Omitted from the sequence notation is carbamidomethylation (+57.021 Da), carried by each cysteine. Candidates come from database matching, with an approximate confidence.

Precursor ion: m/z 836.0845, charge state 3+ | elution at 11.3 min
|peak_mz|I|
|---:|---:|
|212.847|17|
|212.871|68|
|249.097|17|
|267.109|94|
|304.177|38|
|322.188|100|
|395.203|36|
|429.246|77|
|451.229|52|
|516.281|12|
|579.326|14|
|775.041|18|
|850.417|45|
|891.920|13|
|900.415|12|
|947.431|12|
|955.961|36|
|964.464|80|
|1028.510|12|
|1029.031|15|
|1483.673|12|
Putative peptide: AIHEKPMPTHENNRPTHSPGQK
Match confidence: 0.90
Mods: none
Theoretical neutral mass: 2505.2295 Da
Precursor error: +0.9 ppm
Share of listed intensity explained: 74%
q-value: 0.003
Neutral mass: 2505.232 Da
Residues whose order the peaks leave open: A1-H3, P6-M7, P8-H17, P19-K22
Fragment ions:
249.097: internal HE-H2O
267.109: internal HE
304.177: b(3)-H2O
322.188: b(3)
395.203: b(7)-H2O^2+
429.246: y(4)
451.229: b(4)
516.281: y(5)
579.326: b(5)
850.417: y(15)^2+
964.464: y(17)^2+
1028.510: y(18)^2+

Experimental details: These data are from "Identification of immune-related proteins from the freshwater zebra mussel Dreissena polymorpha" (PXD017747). Species of origin: Dreissena polymorpha. Enzyme: trypsin. Data were collected on Q Exactive HF.